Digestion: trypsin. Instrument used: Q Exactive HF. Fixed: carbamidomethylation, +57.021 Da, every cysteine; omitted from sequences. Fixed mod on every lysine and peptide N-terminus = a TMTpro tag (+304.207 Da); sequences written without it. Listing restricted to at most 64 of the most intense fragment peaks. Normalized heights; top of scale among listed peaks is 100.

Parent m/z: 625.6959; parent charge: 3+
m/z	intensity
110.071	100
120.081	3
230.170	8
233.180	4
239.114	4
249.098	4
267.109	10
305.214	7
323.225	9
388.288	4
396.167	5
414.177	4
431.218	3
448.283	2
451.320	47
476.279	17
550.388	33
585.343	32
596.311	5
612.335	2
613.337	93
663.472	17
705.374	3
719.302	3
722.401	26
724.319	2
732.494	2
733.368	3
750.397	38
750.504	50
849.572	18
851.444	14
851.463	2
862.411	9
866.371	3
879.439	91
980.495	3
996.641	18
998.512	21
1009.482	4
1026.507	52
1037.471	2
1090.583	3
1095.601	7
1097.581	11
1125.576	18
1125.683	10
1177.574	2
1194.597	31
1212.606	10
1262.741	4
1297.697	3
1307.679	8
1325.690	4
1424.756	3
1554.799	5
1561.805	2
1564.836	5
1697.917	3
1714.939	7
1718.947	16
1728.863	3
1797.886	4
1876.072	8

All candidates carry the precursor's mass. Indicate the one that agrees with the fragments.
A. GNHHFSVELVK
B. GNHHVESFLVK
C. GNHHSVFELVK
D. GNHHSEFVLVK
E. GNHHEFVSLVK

The answer is E. Ion matches (b and y): 11 for A, 11 for B, 11 for C, 11 for D and 17 for E.

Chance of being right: 0.99
Ions assigned:
- immonium H, 110.071
- immonium F, 120.081
- int. HE-28, 239.114
- int. HE-18, 249.098
- int. HE, 267.109
- cleaved tag, 305.214
- int. HEF-18, 396.167
- int. HEF, 414.177
- b5-18^2, 431.218
- a2, 448.283
- y1, 451.320
- b2, 476.279
- y2, 550.388
- a3, 585.343
- b3-17, 596.311
- b3, 613.337
- y3, 663.472
- a4, 722.401
- y4-18, 732.494
- b4-17, 733.368
- b4, 750.397
- y4, 750.504
- y5, 849.572
- a5, 851.444
- b5-17, 862.411
- b5, 879.439
- y6, 996.641
- a6, 998.512
- b6-17, 1009.482
- b6, 1026.507
- a7, 1097.581
- b7, 1125.576
- y7, 1125.683
- b8-18, 1194.597
- b8, 1212.606
- y8, 1262.741
- a9, 1297.697
- b9-18, 1307.679
- b9, 1325.690
- b10, 1424.756